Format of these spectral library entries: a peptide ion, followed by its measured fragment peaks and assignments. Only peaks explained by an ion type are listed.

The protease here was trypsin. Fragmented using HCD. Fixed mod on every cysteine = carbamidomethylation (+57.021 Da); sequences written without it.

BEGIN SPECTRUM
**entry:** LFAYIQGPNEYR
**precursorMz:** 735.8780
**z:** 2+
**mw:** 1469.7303
#Peak m/z	int	Ion
863.403	100	y7
261.160	75	b2
233.165	72	a2
332.197	66	b3
976.487	64	y8
1210.587	63	y10
1139.551	49	y9
846.380	28	y7-NH3
678.321	23	y5
338.182	22	y2
467.269	21	a4
235.108	19	internal-AY
382.176	16	internal-FAY
175.119	15	y1
207.114	14	internal-AY-CO
495.261	13	b4
249.160	12	internal-YI-CO
348.190	11	internal-AYI
718.318	11	y6-NH3
845.385	10	y7-H2O
242.149	8	internal-IQ
293.112	7	internal-EY
277.154	6	internal-YI
219.113	5	internal-FA
265.118	5	internal-EY-CO
1193.568	4	y10-NH3
661.295	3	y5-NH3
727.354	3	parent-NH3^2
END SPECTRUM
Estimated probability: 99%

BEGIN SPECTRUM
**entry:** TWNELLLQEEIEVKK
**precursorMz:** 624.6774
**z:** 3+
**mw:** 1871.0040
#Peak m/z	int	Ion
260.140	100	a2
357.176	71	internal-NEL
159.091	59	imm(W)
288.133	49	b2
1115.630	44	y9
549.315	43	y9-H2O^2
985.518	39	y8-NH3
1002.555	38	y8
875.491	36	y7 13C
874.489	33	y7
1228.728	27	y10
275.208	23	y2
503.323	19	y4
374.277	18	y3
792.953	17	y13^2
745.458	16	y6
757.407	15	b6
644.311	15	b5
531.217	12	b4
626.302	12	b5-H2O
END SPECTRUM
Estimated probability: 99%

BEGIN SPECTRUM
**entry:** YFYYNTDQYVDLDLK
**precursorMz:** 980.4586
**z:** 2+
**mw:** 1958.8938
#Peak m/z	int	Ion
283.144	100	a2
311.139	86	b2
1323.638	28	y11
603.334	26	y5
474.203	24	b3
260.198	20	y2
1486.692	18	y12
865.469	17	y7
488.308	14	y4
1209.604	14	y10
993.511	13	y8
1108.532	13	y9
702.406	12	y6
375.223	11	y3
1649.755	10	y13
976.504	8	y8-NH3
216.096	7	internal-NT
278.112	7	internal-YN
END SPECTRUM
Estimated probability: 99%

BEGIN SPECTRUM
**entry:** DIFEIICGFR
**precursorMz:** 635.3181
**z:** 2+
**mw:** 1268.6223
#Peak m/z	int	Ion
201.124	100	a2
765.407	56	y6
652.324	53	y5
1041.525	49	y8
277.120	45	internal-FE
894.455	42	y7
539.243	33	y4
229.119	30	b2
249.124	16	internal-FE-CO
376.190	15	b3
175.119	14	y1
505.227	12	b4
379.209	9	y3
END SPECTRUM
Estimated probability: 99%